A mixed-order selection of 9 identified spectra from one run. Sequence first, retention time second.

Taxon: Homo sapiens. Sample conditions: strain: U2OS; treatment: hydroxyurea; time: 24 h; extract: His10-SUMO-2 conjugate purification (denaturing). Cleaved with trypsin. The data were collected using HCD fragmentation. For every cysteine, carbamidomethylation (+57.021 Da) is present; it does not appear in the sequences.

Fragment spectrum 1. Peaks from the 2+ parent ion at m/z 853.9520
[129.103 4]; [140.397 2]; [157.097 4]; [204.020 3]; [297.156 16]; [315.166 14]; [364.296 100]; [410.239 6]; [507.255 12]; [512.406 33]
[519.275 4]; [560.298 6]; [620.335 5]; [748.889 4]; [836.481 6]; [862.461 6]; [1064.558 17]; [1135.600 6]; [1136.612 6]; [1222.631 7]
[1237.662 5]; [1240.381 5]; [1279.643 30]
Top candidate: [Carbamyl]-IGTLGSATTELLSGSTR
P(correct): 0.99
Annotation:
129.10	a1
157.10	b1
297.16	b3-H2O
315.17	b3
410.24	b4-H2O
507.26	y5
620.34	y6
862.46	y8
1064.56	y10
1135.60	y11
1136.61	y11 isotope
1222.63	y12
1279.64	y13
Recorded at 86.7 min

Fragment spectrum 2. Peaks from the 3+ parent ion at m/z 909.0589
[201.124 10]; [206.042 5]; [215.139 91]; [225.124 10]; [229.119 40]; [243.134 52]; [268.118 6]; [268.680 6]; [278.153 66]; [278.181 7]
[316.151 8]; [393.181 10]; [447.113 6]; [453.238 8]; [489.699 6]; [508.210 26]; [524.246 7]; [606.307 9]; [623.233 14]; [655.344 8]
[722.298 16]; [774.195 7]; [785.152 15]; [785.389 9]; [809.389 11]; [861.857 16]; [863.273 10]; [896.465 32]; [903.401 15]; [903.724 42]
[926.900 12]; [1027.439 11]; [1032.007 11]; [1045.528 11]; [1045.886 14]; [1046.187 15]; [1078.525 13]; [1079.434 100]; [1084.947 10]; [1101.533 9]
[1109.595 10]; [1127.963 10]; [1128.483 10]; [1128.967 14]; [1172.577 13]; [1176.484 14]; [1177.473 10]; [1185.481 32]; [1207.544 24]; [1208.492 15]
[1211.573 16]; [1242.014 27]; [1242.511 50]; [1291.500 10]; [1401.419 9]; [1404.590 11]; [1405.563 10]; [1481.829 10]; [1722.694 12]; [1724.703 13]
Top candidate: ELLDSDSDKPCKEEPMEVDDDMK
P(correct): 0.99
Annotation:
201.12	internal LD-CO
215.14	a2
225.12	b2-H2O
229.12	internal LD
243.13	b2
278.15	y2
316.15	internal LDS
393.18	y3
453.24	b4-H2O
508.21	y4
623.23	y5
722.30	y6
861.86	y14++
1079.43	y9
1127.96	y19++
1176.48	y20-H2O++
1185.48	y20++
1208.49	y10
1242.01	y21++
1242.51	b11-H2O
1722.69	y14
Recorded at 46.9 min

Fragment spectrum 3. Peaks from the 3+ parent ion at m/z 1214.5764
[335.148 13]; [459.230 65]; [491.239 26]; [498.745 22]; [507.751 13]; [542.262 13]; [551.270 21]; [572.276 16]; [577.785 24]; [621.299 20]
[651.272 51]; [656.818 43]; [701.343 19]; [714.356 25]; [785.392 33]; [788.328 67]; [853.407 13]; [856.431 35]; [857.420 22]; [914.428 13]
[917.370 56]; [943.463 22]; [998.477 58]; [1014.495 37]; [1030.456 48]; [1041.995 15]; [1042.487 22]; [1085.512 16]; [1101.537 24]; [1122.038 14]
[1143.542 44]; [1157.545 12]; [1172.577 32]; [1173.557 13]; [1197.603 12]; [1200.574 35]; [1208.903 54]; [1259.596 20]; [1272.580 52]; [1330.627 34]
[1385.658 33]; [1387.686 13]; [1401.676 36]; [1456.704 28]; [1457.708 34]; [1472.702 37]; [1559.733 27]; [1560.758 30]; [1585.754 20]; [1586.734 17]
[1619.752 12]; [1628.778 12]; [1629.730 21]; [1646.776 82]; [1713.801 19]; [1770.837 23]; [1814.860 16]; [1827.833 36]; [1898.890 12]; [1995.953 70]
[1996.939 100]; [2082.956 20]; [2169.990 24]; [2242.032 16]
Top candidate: [Carbamyl]-RSTAPSAAASASASAAASSPAGGGAEALELLEHCGVCR
P(correct): 0.99
Annotation:
335.15	y2
459.23	b4
491.24	y4
498.75	b11-H2O++
507.75	b11++
542.26	b12-H2O++
551.27	b12++
572.28	y9++
577.79	b13-H2O++
621.30	b14-H2O++
651.27	y5
656.82	b15-H2O++
701.34	b16++
714.36	b7
785.39	b8
788.33	y6
856.43	b9
857.42	y15++
914.43	y17++
917.37	y7
943.46	b10
998.48	y19++
1014.50	b11
1030.46	y8
1042.00	y20++
1085.51	y21++
1101.54	b12
1143.54	y9
1172.58	b13
1208.90	precursor-NH3+++
1259.60	b14
1272.58	y10
1330.63	b15
1385.66	y11
1401.68	b16
1456.70	y12
1457.71	y12 isotope
1472.70	b17
1559.73	b18
1585.75	y13
1628.78	b19-H2O
1629.73	b19-NH3
1646.78	b19
1713.80	y15
1770.84	y16
1814.86	b21
1827.83	y17
1898.89	y18
1995.95	y19
2082.96	y20
2169.99	y21
Recorded at 68.5 min

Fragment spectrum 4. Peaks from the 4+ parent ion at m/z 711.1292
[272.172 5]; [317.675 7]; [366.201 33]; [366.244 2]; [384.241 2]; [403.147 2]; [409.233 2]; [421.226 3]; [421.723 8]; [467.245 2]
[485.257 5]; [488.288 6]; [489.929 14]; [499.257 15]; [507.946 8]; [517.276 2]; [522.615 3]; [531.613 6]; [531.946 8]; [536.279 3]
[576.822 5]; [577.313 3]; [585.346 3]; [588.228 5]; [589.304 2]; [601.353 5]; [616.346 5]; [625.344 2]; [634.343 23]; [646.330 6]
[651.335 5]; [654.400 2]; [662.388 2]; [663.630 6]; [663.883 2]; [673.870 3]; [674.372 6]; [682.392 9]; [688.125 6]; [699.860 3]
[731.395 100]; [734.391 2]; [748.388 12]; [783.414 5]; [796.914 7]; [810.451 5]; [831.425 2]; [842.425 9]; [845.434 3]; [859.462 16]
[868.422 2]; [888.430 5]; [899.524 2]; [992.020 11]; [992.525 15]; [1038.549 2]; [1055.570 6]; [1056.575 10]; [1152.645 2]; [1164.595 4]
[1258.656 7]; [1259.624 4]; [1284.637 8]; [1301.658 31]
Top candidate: [Carbamyl]-TEEQGIPRPLHPPPPPPVQPPQHPR
P(correct): 0.99
Annotation:
272.17	y2
317.68	y5++
366.20	y6++
403.15	b3
409.23	y3
421.72	y7-NH3++
488.29	internal PPPPV
499.26	b13+++
531.61	b14+++
531.95	b14+++ isotope
576.82	y10++
588.23	b5
601.35	internal PRPLH
616.35	internal PPPPVQ
625.34	y11++
634.34	y5
651.34	b11++
673.87	y12++
699.86	b12++
731.40	y6
748.39	b13++
796.91	b14++
842.43	y7-NH3
845.43	b15++
859.46	y7
992.02	b18++
992.53	b18++ isotope
1038.55	y9-NH3
1055.57	y9
1164.60	b10
1284.64	b11-NH3
1301.66	b11
Recorded at 48.7 min

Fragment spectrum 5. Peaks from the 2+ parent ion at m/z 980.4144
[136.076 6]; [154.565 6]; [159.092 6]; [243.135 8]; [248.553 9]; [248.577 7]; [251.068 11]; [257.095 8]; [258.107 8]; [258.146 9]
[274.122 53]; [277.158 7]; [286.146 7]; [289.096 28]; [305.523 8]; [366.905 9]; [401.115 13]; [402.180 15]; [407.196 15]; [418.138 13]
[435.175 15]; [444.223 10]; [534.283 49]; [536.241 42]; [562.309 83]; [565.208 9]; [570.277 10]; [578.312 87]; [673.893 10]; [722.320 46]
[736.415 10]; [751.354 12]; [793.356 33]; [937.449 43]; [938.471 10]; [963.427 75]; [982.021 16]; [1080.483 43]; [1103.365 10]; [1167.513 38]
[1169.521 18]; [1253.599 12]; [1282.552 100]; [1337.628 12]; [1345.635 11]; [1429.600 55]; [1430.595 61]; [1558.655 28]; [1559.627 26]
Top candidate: ICQEFN[Deamidated]STWAWEMEK
P(correct): 0.99
Annotation:
159.09	immonium W
258.15	y2-H2O
274.12	b2
402.18	b3
407.20	y3
418.14	internal CQE
536.24	y4
565.21	internal CQEF
722.32	y5
793.36	y6
1080.48	y8
1167.51	y9
1282.55	y10
1429.60	y11
1430.60	y11 isotope
1558.66	y12
Recorded at 69.4 min

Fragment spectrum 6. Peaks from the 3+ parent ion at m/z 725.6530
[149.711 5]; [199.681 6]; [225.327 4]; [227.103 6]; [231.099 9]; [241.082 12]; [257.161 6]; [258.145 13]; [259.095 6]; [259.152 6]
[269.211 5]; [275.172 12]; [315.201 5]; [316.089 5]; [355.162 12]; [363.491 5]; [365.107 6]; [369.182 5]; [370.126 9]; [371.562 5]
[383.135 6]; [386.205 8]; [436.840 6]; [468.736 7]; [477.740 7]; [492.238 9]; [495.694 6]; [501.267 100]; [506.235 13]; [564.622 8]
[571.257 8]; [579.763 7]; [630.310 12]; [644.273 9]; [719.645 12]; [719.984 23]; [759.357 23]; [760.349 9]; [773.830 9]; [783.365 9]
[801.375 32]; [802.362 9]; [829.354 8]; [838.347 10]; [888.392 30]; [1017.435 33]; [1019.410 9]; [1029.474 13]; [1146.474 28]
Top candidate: EEKREEPMEEEEEPEQK
P(correct): 0.99
Annotation:
227.10	internal EP
231.10	a2
241.08	b2-H2O
257.16	y2-H2O
258.15	y2-NH3
259.10	b2
275.17	y2
355.16	internal PEQ
369.18	b3-H2O
386.21	y3-H2O
501.27	y4
506.24	b8-H2O++
579.76	b9++
630.31	y5
644.27	b10++
719.65	precursor-H2O+++
719.98	precursor-NH3+++
759.36	y6
783.37	b6-H2O
801.38	b6
888.39	y7
1017.44	y8
1029.47	b8
1146.47	y9
Recorded at 22.8 min

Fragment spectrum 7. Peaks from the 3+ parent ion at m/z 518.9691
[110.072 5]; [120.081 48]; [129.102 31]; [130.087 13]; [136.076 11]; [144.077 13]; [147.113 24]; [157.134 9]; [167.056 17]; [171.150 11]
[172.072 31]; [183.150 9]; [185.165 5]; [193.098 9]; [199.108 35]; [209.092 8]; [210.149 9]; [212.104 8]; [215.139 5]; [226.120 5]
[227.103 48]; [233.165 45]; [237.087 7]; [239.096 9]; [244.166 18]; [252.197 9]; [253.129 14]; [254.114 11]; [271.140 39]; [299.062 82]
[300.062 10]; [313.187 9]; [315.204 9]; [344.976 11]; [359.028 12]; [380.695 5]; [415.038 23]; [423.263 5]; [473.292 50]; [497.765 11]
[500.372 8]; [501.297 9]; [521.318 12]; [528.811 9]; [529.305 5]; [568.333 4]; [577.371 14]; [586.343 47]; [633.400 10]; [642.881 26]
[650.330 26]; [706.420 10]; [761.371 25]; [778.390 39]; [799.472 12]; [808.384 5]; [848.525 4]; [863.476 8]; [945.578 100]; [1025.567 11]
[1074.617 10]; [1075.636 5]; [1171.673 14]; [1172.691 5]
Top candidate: NGVIPEPSKLPYIK
P(correct): 0.99
Annotation:
129.10	y1-H2O
130.09	y1-NH3
136.08	immonium Y
144.08	a2
147.11	y1
172.07	b2
253.13	b3-H2O
254.11	b3-NH3
271.14	b3
313.19	internal PSK
423.26	y3
473.29	y8++
528.81	y9-H2O++
529.31	y9-NH3++
586.34	y10++
633.40	y5
642.88	y11++
848.53	y7
945.58	y8
1074.62	y9
1171.67	y10
Recorded at 55.8 min

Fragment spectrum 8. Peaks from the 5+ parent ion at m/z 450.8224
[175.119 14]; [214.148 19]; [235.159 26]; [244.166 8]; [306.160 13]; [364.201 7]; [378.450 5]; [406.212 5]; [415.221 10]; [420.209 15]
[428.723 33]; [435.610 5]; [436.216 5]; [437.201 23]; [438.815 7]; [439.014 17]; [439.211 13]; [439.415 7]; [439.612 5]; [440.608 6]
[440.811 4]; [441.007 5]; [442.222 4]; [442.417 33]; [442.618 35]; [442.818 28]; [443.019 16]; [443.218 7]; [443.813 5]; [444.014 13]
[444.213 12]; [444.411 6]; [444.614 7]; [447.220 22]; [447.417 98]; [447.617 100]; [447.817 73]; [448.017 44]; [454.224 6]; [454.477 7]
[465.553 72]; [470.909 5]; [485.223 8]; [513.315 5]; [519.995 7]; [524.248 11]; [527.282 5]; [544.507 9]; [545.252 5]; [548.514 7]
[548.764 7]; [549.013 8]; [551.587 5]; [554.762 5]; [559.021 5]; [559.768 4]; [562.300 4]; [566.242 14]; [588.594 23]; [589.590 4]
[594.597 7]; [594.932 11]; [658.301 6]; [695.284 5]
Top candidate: RRREEEMRRQQEEMMR
P(correct): 0.99
Annotation:
175.12	y1
235.16	b3++
306.16	y2
364.20	b5++
420.21	b6-NH3++
428.72	b6++
437.20	y3
447.22	precursor-H2O^5
447.42	precursor-NH3^5
447.62	precursor-NH3^5 isotope
447.82	precursor-NH3^5 2nd isotope
448.02	precursor-NH3^5 3rd isotope
465.55	y10+++
545.25	y8-H2O++
551.59	y12+++
566.24	y4
594.60	y13+++
594.93	y13+++ isotope
695.28	y5
Recorded at 18.9 min

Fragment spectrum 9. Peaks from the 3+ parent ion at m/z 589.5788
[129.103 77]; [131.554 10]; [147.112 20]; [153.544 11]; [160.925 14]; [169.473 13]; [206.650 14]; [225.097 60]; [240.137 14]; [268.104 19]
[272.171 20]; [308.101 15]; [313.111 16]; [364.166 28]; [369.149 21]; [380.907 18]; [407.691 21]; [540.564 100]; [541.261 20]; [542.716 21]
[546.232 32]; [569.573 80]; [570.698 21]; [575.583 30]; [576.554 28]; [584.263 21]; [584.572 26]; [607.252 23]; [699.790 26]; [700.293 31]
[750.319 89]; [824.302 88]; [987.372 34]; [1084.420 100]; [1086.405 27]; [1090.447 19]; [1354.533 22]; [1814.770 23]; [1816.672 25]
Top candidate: [Carbamyl]-SHTGEKPYGCNECGK
P(correct): 0.99
Annotation:
129.10	y1-H2O
147.11	y1
268.10	b2
364.17	y3
369.15	b3
542.72	y9++
546.23	y14+++
607.25	y5
699.79	y12++
700.29	y12++ isotope
750.32	y13++
824.30	y7
987.37	y8
1084.42	y9
Recorded at 16.1 min